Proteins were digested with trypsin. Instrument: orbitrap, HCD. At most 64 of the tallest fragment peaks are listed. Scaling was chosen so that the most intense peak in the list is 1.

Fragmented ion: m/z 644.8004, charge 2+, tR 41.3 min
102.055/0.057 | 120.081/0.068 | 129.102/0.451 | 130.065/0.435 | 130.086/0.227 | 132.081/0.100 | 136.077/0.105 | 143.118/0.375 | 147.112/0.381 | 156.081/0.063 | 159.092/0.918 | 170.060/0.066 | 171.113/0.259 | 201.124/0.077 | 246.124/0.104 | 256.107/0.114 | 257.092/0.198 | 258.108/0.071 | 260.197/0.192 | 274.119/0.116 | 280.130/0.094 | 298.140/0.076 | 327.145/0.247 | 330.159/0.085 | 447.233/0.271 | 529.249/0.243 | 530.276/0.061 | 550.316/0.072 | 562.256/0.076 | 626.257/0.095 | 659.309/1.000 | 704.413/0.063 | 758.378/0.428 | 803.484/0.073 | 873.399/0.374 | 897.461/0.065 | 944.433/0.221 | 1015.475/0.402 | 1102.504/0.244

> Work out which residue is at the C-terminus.
Arginine, R.

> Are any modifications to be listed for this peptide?
No reportable modification.

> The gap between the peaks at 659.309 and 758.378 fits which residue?
The interval measures 99.069 and matches valine (V), residue mass 99.068.

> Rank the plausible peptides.
1) WSAADVPDQSGR	very high, 99%

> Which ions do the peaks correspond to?
imm. W 159.092, a2 246.124, b2-H2O 256.107, AAD internal 258.108, b2 274.119, b3-H2O 327.145, y6^2+ 330.159, y4 447.233, y5 562.256, y6 659.309, y7 758.378, y8 873.399, y9 944.433, y10 1015.475, y11 1102.504

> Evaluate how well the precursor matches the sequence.
By calculation the m/z is 644.7995, which means an error of +1.4 ppm.

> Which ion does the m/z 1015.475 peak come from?
What appears at m/z 1015.475 is y10, namely the last 10 residues (AADVPDQSGR), charge 1+.

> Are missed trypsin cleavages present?
None.

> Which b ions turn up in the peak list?
b2.